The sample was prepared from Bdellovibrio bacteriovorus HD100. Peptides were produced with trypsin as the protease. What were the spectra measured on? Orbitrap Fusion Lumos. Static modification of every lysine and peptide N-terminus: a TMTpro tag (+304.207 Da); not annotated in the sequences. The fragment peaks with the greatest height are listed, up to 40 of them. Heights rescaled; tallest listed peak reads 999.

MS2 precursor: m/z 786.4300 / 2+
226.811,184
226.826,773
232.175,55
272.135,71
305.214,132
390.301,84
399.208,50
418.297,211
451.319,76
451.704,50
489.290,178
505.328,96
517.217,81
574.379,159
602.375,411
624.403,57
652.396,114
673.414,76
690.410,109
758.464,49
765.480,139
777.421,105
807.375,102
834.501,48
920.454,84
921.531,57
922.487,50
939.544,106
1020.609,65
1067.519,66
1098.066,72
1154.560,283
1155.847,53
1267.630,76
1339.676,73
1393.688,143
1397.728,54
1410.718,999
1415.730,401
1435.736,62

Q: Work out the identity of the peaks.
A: 272.135 -> y2-NH3, 305.214 -> intact tag, 390.301 -> a1, 418.297 -> b1, 505.328 -> b2, 517.217 -> y4-NH3, 624.403 -> a3, 652.396 -> b3, 765.480 -> b4, 777.421 -> precursor-H2O^2, 807.375 -> y7, 834.501 -> b5-H2O, 920.454 -> y8, 921.531 -> b6-H2O, 939.544 -> b6, 1020.609 -> b7-H2O, 1067.519 -> y9, 1154.560 -> y10, 1397.728 -> b10

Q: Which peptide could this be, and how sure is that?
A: LSFISSVNMNR, high

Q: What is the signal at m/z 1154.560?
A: m/z 1154.560 corresponds to y10, i.e. the last 10 residues (SFISSVNMNR), charge 1+.

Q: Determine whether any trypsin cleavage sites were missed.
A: Missed sites: 0.